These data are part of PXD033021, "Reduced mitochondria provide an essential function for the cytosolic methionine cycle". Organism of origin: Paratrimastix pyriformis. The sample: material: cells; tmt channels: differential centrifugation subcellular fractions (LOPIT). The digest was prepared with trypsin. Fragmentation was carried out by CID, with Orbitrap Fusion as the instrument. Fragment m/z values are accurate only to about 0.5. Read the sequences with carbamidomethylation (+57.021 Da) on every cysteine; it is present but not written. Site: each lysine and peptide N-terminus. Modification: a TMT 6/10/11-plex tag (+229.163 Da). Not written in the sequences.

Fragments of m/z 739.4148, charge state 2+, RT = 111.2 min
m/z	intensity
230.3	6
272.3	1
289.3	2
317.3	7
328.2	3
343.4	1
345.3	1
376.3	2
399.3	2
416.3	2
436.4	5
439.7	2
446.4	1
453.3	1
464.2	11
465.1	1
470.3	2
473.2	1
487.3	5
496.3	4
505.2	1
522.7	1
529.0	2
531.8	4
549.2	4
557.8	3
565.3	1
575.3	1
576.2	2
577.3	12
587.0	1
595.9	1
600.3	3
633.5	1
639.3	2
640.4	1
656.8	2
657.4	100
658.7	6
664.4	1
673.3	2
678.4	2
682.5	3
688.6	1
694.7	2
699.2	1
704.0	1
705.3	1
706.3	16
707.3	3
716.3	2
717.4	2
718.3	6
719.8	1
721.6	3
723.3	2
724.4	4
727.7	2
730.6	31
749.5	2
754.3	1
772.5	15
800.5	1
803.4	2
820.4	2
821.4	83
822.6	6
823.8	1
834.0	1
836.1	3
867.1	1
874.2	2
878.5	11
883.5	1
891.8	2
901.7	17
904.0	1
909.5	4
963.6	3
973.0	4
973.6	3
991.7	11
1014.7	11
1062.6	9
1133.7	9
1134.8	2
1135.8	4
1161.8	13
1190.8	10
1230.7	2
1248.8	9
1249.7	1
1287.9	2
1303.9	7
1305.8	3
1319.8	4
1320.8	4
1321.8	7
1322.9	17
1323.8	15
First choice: SFIEDGIAAGIR 99%
Formula: C63[13C]4H109N16[15N]O20
Monoisotopic mass: 1476.8139 Da
Mass error: +0.8 ppm
Explained intensity: 68%
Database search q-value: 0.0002
Source protein: Ribosomal RNA-processing protein 42 (PAPYR_3831, A0ABQ8URE8)
Position in protein: 8-19
Organism: Paratrimastix pyriformis
Residues the ladder does not order: none
Fragment ions:
317.3,b1
328.2,y3-17
399.3,y4-17
416.3,y4
436.4,a2
464.2,b2
465.1,b2 isotope
470.3,y5-17
487.3,y5
577.3,b3
657.4,y7
706.3,b4
707.3,b4 isotope
730.6,precursor-18^2
772.5,y8
803.4,b5-18
821.4,b5
822.6,b5 isotope
878.5,b6
901.7,y9
963.6,a7
973.6,b7-18
991.7,b7
1014.7,y10
1062.6,b8
1133.7,b9
1134.8,b9 isotope
1161.8,y11
1190.8,b10
1303.9,b11